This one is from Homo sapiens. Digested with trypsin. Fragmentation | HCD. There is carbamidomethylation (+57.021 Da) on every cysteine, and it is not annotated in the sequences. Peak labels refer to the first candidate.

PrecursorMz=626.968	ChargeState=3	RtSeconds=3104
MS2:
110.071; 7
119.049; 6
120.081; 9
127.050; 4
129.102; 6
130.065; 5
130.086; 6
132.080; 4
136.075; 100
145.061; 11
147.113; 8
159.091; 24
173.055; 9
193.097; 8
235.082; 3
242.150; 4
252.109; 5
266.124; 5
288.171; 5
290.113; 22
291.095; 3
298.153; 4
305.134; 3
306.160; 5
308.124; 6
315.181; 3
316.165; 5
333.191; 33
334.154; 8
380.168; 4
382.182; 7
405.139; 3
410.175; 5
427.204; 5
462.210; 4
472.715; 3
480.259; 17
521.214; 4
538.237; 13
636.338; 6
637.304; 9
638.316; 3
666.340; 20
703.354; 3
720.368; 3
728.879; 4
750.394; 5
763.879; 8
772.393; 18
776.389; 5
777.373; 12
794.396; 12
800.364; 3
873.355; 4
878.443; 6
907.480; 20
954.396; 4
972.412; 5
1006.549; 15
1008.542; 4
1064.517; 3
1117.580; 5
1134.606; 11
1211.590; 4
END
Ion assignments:
y1 +K 147.113
y2 +W 333.191
y3 +F 480.259
y4 +W 666.340
y5 +Q 794.396
y6 +I 907.480
y7 +V 1006.549
y8 +Q 1134.606
y9^2 +H 636.338
y11^2 +AN 728.879
y12^2 +S 772.393
b2 +N(deam)G 173.055
b8 873.355
b9 +V 972.412
y1-H2O 129.102
y1-NH3 130.086
y2-H2O 315.181
y2-NH3 316.165
y5-NH3 777.373
y8-NH3 1117.580
y11-NH3^2 720.368
y12-NH3^2 763.879
b4-H2O 405.139
b9-H2O 954.396
a2 145.061
a3 308.124
IQ internal 242.150
NH internal 252.109
HQ internal 266.124
WF-CO internal 306.160
WF internal 334.154
NHQ internal 380.168
SANH internal 410.175
QWF internal 462.210
imm. H 110.071
imm. F 120.081
imm. Y 136.075
imm. W 159.091
Rank 1: N(deam)GYSANHQVIQWFWK [high, 99%]
Elemental formula: C89H119N23O23; Monoisotopic mass: 1877.8849 Da; Explained intensity: 75%; Protein match: E3 ubiquitin-protein ligase NEDD4 (NEDD4, P46934); Position in protein: 1215-1229; Order not shown by the fragments: N1-G2, A5-N6